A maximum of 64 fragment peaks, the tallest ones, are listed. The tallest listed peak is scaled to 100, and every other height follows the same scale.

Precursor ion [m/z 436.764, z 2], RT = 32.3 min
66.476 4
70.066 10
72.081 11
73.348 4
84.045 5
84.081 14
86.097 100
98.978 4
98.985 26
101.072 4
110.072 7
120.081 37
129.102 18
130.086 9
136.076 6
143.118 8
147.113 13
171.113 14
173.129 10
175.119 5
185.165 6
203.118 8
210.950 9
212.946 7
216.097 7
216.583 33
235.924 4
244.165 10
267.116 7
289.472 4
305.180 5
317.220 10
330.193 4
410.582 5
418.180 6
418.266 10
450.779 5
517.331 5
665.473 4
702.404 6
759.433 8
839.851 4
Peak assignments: 72.081 -> imm(V), 84.045 -> imm(Q-NH3), 84.081 -> imm(K-NH3), 86.097 -> imm(L/I), 101.072 -> imm(Q), 129.102 -> y1-H2O, 130.086 -> y1-NH3, 143.118 -> a2, 147.113 -> y1, 171.113 -> b2, 305.180 -> y3, 418.266 -> y4, 517.331 -> y5, 702.404 -> y7, 759.433 -> y8
Proposed peptide: LGGQVLGTK, almost certain, 99%
Mods: none; Monoisotopic mass: 871.5127 Da; Intensity explained: 48%; Bond coverage: 6 of 8; Measured neutral mass: 871.513 Da; Residues the ladder does not order: G3-Q4, G7-T8

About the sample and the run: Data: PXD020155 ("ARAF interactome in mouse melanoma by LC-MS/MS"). The biological material was derived from Mus musculus. Conditions of this sample: strain: NRAS-mutated mouse melanoma cells; material: cultured melanoma cells; medium: HAM F-12 with 10% fetal bovine serum; extract: anti-ARAF immunoprecipitation, on-bead tryptic digest. The digest was prepared with trypsin. Note that the data were acquired on Q Exactive HF-X with HCD fragmentation.